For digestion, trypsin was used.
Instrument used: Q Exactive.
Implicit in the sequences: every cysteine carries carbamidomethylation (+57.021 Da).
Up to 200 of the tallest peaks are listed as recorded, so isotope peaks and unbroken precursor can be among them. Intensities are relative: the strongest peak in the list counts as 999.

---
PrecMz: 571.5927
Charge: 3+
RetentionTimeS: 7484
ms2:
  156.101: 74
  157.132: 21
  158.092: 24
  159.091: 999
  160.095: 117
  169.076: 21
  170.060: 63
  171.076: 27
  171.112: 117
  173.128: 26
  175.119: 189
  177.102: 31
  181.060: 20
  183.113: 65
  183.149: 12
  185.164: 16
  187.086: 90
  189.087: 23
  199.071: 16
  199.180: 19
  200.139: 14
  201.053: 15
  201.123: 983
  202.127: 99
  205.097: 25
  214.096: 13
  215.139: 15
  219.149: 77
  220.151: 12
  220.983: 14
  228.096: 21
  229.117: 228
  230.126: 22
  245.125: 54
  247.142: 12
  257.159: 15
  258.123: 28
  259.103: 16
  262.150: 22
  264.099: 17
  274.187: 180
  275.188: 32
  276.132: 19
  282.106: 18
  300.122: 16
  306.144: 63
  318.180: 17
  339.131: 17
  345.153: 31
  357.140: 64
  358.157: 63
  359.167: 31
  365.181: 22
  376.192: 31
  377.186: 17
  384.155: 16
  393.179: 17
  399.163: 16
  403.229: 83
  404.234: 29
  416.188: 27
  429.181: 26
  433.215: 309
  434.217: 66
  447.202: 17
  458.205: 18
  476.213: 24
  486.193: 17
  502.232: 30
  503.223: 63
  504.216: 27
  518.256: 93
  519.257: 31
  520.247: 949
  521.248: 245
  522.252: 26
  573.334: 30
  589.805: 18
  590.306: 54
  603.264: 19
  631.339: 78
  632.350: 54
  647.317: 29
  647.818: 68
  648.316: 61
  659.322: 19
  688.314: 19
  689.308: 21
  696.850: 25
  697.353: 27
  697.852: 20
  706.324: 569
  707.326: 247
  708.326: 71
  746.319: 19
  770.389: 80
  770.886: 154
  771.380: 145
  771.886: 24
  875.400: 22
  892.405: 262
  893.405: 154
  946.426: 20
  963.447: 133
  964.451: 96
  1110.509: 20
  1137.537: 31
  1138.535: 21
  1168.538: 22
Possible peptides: {"DIESTGFAWWSGNSR": "near certain, 99%"}
Monoisotopic mass: 1711.7590 Da
Intensity explained: 71%
Cleavages seen: 11 of 14
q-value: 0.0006
Measured neutral mass: 1711.756 Da
Interpreted peaks:
ion	m/z
y1-17	158.092
imm(W)	159.091
imm(W) M+1	160.095
int(ST-18)	171.076
y1	175.119
int(GF-28)	177.102
int(ST)	189.087
a2	201.123
a2 M+1	202.127
int(GF)	205.097
b2	229.117
y2-17	245.125
int(AW)	258.123
int(SGN)	259.103
y2	262.150
int(GFA)	276.132
int(TGF)	306.144
y6-17^2	345.153
b3	358.157
y3-17	359.167
y3	376.192
int(STGF)	393.179
y4-17	416.188
y4	433.215
y4 M+1	434.217
y5-18	502.232
y5-17	503.223
y5	520.247
y5 M+1	521.248
y5 M+2	522.252
b6	603.264
y6-18	688.314
y6	706.324
y6 M+1	707.326
y6 M+2	708.326
y7	892.405
y7 M+1	893.405
y8	963.447
y8 M+1	964.451
y9	1110.509